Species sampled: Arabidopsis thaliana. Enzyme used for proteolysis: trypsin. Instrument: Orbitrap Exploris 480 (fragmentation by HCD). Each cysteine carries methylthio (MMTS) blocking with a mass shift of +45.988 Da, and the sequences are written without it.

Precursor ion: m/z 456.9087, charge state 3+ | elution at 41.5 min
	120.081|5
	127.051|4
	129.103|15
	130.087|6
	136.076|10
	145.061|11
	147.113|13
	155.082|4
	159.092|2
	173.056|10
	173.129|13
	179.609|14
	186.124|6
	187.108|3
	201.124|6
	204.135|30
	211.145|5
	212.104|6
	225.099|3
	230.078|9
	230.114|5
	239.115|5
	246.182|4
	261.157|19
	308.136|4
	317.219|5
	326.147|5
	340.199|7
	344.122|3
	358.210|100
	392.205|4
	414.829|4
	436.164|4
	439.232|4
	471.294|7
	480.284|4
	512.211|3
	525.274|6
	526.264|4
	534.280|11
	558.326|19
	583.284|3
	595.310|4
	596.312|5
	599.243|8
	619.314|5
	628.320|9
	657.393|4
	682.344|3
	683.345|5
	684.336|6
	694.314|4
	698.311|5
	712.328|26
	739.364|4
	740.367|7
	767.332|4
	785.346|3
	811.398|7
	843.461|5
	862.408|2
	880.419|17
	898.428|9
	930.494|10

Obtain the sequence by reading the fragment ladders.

The precursor, m/z 456.9087 with charge state 3+, has neutral mass 1367.704 Da.

The y ladder begins at 19.018 (water plus a proton) and is read from the C-terminus:
y1 147.113: +128.095 = K
y2 204.135: +57.022 = G
y3 261.157: +57.022 = G
y4 358.210: +97.053 = P
y5 471.294: +113.084 = L/I
y6 558.326: +87.032 = S
y7 657.393: +99.067 = V
y(n) 843.461: +186.068 = a gap that could be W, or A + D, or E + G
y(n) 930.494: +87.033 = S
What remains between the final y ion and the whole peptide (MH+)? 438.22 = an open gap

b-ion ladder, read starting at the N-terminus, from a single proton (1.007):
b2 201.124: +200.117 = a gap that could be L/I + S, or T + V
b4 439.232: +238.108 = a gap that could be H + T
b5 526.264: +87.032 = S
b6 583.284: +57.020 = G
b7 712.328: +129.044 = E
b8 811.398: +99.070 = V
b9 898.428: +87.030 = S

What the steps support is <200.117><238.108>SGEVSLPGGK; they leave the rest open. Read L as L or I.

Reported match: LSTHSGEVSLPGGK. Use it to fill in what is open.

200.117 = LS (calculated 200.116)
238.108 = TH (calculated 238.107)
The peptide's calculated mass is 1367.704 Da.

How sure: almost certain, 99%
Peak annotations: 127.051 SG-18 internal | 129.103 y1-18 | 130.087 y1-17 | 145.061 SG internal | 147.113 y1 | 155.082 PG internal | 173.129 a2 | 179.609 y4^2 | 186.124 y2-18 | 187.108 y2-17 | 201.124 b2 | 204.135 y2 | 211.145 LP internal | 212.104 PGG internal | 225.099 HS internal | 239.115 TH internal | 261.157 y3 | 308.136 STH-18 internal | 326.147 STH internal | 340.199 y4-18 | 358.210 y4 | 439.232 b4 | 471.294 y5 | 525.274 y11-18^2 | 526.264 b5 | 534.280 y11^2 | 558.326 y6 | 583.284 b6 | 619.314 y13-18^2 | 628.320 y13^2 | 657.393 y7 | 684.336 a7 | 694.314 b7-18 | 712.328 b7 | 811.398 b8 | 843.461 y9 | 880.419 b9-18 | 898.428 b9 | 930.494 y10